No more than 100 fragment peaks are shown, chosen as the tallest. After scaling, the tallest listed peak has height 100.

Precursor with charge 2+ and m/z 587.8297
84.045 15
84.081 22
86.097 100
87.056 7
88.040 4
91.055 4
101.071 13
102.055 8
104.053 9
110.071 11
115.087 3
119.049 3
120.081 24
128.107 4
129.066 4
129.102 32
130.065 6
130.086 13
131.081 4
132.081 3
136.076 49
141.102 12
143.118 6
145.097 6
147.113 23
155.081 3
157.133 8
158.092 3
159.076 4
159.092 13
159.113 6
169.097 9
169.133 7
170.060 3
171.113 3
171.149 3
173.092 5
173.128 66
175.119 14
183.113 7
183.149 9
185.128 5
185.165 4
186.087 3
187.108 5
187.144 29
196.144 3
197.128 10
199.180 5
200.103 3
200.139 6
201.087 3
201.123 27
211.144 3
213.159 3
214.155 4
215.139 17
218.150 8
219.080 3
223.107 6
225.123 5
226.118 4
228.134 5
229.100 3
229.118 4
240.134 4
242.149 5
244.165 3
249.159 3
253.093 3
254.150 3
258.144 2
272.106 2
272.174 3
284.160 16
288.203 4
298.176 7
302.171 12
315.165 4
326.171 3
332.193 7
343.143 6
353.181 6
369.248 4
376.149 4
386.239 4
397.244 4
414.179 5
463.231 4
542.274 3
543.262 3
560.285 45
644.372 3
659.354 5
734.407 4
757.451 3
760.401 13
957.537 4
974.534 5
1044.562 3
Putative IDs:
1. SITLTVPMNAK (0.99)
Mods: none
Molecular formula: C51H91N13O16S
Mass error: +1.8 ppm
Explained intensity: 57%
Observed mass: 1173.645 Da
Residues the ladder does not order: S1-I2
Fragment annotation:
| m/z | ion |
|---|---|
| 84.081 | immonium K-NH3 |
| 86.097 | immonium L/I |
| 87.056 | immonium N |
| 104.053 | immonium M |
| 129.102 | y1-H2O |
| 130.086 | y1-NH3 |
| 147.113 | y1 |
| 158.092 | internal NA-CO |
| 169.133 | internal VP-CO |
| 173.128 | a2 |
| 183.113 | b2-H2O |
| 186.087 | internal NA |
| 187.144 | internal IT-CO |
| 197.128 | internal VP |
| 200.139 | y2-H2O |
| 201.123 | b2 |
| 215.139 | internal IT |
| 218.150 | y2 |
| 229.100 | internal PM |
| 284.160 | b3-H2O |
| 298.176 | internal TVP |
| 302.171 | b3 |
| 315.165 | y3-NH3 |
| 332.193 | y3 |
| 343.143 | internal PMN |
| 397.244 | b4-H2O |
| 414.179 | internal PMNA |
| 463.231 | y4 |
| 543.262 | y5-NH3 |
| 560.285 | y5 |
| 659.354 | y6 |
| 760.401 | y7 |
| 974.534 | y9 |

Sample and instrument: Digestion enzyme: trypsin. Mass spectrometer Q Exactive, fragmentation HCD.